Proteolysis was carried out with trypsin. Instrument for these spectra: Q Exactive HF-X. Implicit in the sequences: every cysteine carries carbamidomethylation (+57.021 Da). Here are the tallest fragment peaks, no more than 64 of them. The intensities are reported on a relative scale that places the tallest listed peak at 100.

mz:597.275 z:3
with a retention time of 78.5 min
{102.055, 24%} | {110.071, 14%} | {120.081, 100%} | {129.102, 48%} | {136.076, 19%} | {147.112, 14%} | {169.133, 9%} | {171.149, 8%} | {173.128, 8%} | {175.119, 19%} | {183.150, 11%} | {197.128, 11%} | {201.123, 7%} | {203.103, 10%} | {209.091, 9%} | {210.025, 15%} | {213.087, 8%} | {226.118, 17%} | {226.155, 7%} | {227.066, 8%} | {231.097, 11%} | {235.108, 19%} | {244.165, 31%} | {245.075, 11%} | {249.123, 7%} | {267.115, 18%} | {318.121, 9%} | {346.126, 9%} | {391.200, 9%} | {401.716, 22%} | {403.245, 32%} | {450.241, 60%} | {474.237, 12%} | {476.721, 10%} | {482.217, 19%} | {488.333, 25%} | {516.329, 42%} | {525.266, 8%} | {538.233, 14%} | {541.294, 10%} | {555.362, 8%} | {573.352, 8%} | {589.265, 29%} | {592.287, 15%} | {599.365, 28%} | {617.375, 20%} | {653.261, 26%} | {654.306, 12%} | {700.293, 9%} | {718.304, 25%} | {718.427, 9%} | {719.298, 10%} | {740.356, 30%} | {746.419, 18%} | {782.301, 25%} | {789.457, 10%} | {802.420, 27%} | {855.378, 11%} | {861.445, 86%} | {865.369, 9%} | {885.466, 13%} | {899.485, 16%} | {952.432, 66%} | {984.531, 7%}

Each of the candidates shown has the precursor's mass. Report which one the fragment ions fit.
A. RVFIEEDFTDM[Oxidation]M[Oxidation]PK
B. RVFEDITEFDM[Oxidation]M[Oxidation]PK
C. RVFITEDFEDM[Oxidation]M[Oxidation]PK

C, which is RVFITEDFEDM[Oxidation]M[Oxidation]PK.

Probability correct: 0.99
Marked peaks: Imm-E (102.06), b2-NH3++ (120.08), y1-H2O (129.10), y1 (147.11), y2-H2O (226.16), y2 (244.17), TED internal (346.13), y3 (391.20), b3 (403.25), y4-CH4SO (474.24), a4 (488.33), b4 (516.33), y4 (538.23), y5-CH4SO (589.27), b5-H2O (599.37), b5 (617.38), y5 (653.26), y6-CH4SO (718.30), a6 (718.43), b6 (746.42), y6 (782.30), b7 (861.45), y7-CH4SO (865.37)